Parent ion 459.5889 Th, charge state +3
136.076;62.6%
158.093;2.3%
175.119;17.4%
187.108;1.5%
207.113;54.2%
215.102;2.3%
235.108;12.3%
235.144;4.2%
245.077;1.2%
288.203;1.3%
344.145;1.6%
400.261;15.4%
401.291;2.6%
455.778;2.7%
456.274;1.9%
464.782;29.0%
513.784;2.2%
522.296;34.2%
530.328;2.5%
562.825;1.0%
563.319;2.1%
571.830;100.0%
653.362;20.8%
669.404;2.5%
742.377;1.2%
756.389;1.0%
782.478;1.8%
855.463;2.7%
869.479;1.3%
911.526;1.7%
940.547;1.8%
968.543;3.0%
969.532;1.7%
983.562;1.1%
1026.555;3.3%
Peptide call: AYVDELRELIR (prob. 0.99)
Modifications: none
Monoisotopic mass: 1375.7460 Da
Intensity explained: 95%
Cleavages seen: 9 of 10
Protein match: Aspartyl/glutamyl-tRNA(Asn/Gln) amidotransferase subunit B (gatB, Q0RDI4)
Order taken from the database: L6-R7
Ions assigned:
Imm-Y: 136.076
y1-NH3: 158.093
y1: 175.119
internal VD-CO: 187.108
a2: 207.113
internal VD: 215.102
b2: 235.108
internal DE: 245.077
y2: 288.203
internal VDE: 344.145
y6^2+: 400.261
y3: 401.291
y7-H2O^2+: 455.778
y7-NH3^2+: 456.274
y7^2+: 464.782
y8-NH3^2+: 513.784
y8^2+: 522.296
y4: 530.328
y9-H2O^2+: 562.825
y9-NH3^2+: 563.319
y9^2+: 571.830
y10^2+: 653.362
y5-NH3: 669.404
y7-NH3: 911.526
y8-NH3: 1026.555

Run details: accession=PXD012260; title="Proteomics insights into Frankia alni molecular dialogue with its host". Sample origin: Frankia alni ACN14a. Peptides were generated by digestion with trypsin. What were the spectra measured on? Q Exactive.